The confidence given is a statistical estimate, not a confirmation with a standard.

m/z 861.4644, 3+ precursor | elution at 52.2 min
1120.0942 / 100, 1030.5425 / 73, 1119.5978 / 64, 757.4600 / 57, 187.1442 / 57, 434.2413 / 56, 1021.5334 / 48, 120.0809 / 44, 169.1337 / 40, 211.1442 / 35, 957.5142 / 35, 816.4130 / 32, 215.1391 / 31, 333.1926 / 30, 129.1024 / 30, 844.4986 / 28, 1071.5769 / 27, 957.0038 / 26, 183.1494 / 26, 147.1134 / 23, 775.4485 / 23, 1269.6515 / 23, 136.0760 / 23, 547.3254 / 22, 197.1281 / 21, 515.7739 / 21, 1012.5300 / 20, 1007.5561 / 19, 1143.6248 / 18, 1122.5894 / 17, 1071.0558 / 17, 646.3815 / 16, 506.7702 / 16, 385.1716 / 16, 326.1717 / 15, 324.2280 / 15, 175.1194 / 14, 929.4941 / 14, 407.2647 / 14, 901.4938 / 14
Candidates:
- TLTKTTPTGEIVAFDYSPLITWK	99%
Mods: none | Formula: C121H188N26O36 | Calculated mass: 2581.3680 Da | Precursor mass error: +1.3 ppm | Bonds covered: 14 of 22 | Measured neutral mass: 2581.371 Da
Annotation:
1030.5425  b10
757.4600  y6
187.1442  a2
434.2413  y3
120.0809  imm. F
211.1442  internal-PL
215.1391  b2
333.1926  y2
129.1024  y1-H2O
844.4986  y7
183.1494  internal-PL-CO
147.1134  y1
1269.6515  y10
136.0760  imm. Y
547.3254  y4
197.1281  b2-H2O
515.7739  b10²⁺
1012.5300  b10-H2O
1007.5561  y8
1143.6248  b11
1122.5894  y9
646.3815  b6
506.7702  b10-H2O²⁺
385.1716  internal-PTGE
324.2280  internal-PLI
901.4938  b9

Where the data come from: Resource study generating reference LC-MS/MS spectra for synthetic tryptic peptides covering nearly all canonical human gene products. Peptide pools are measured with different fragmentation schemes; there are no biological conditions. Experimental condition: run type: standard. Spectra were acquired by HCD fragmentation. Origin: chemical peptide synthesis.